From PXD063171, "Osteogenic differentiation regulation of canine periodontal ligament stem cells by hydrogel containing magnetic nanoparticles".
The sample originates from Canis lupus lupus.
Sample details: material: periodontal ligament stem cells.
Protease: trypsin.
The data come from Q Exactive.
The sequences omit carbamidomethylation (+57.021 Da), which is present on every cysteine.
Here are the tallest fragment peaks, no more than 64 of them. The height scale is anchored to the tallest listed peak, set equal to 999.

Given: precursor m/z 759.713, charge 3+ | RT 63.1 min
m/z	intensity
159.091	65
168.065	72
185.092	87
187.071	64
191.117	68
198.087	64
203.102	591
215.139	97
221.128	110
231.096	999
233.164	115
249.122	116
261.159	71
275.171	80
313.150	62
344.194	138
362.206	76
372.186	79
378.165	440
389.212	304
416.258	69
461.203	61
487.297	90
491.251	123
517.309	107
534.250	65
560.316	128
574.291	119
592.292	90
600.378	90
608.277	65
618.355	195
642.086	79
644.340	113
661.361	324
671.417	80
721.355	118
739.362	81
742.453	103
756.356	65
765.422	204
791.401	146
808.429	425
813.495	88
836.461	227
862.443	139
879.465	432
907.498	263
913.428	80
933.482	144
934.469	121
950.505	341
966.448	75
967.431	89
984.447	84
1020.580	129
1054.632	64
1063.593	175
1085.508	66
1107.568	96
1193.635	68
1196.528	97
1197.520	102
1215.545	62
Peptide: TEFLTFMNTELAAFTK(carb)NQK
Estimated probability: 0.90
Other possibilities: nothing close
Modifications: carbamylation on K16
Theoretical neutral mass: 2276.1147 Da
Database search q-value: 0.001
Neutral mass: 2276.117 Da
Peak identities:
275.171  y2
389.212  y3
560.316  y4
661.361  y5
808.429  y6
879.465  y7
950.505  y8
1063.593  y9
231.096  b2
378.165  b3
491.251  b4
592.292  b5
739.362  b6
984.447  b8
1085.508  b9
372.186  y3-NH3
644.340  y5-NH3
791.401  y6-NH3
862.443  y7-NH3
933.482  y8-NH3
574.291  b5-H2O
721.355  b6-H2O
966.448  b8-H2O
967.431  b8-NH3
1196.528  b10-H2O
1197.520  b10-NH3
203.102  a2
215.139  internal LT
221.128  internal TF-CO
233.164  internal FL-CO
249.122  internal TF
261.159  internal FL
344.194  internal FLT-H2O
362.206  internal FLT